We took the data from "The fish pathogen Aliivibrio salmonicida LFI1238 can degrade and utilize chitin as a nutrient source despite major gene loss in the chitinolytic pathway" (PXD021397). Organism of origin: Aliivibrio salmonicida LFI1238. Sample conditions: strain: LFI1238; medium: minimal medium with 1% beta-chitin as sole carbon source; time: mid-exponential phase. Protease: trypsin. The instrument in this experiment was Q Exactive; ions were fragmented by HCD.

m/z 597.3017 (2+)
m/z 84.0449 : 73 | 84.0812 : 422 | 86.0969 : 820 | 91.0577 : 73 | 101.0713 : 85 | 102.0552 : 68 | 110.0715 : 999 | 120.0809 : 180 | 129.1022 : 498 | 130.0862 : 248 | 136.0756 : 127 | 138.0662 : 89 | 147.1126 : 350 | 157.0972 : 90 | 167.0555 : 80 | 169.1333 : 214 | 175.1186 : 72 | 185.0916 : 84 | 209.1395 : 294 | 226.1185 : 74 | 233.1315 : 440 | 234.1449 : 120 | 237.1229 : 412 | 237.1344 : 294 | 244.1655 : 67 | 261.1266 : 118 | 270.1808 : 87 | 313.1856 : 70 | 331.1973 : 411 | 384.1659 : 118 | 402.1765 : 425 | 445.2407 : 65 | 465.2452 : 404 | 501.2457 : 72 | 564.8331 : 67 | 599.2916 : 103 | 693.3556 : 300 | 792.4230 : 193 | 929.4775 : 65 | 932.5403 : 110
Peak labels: 84.0812 Imm-K-NH3 | 110.0715 Imm-H | 120.0809 Imm-F | 129.1022 y1-H2O | 130.0862 y1-NH3 | 136.0756 Imm-Y | 147.1126 y1 | 157.0972 PS-CO internal | 185.0916 PS internal | 209.1395 HV-CO internal | 234.1449 y2 | 237.1229 a2 | 237.1344 HV internal | 313.1856 y3-H2O | 331.1973 y3 | 384.1659 b3-H2O | 402.1765 b3 | 445.2407 y4 | 465.2452 y8 2+ | 501.2457 b4 | 693.3556 y6 | 792.4230 y7 | 929.4775 y8
Proposed sequence: TYHVTFNPSK - very strong
Modifications: none
Theoretical neutral mass: 1192.5877 Da
Precursor error: +1.0 ppm
Matched intensity: 70%
Taxon: Aliivibrio salmonicida
Neutral mass: 1192.589 Da
Order not fixed by the main ion series: T1-Y2, T5-F6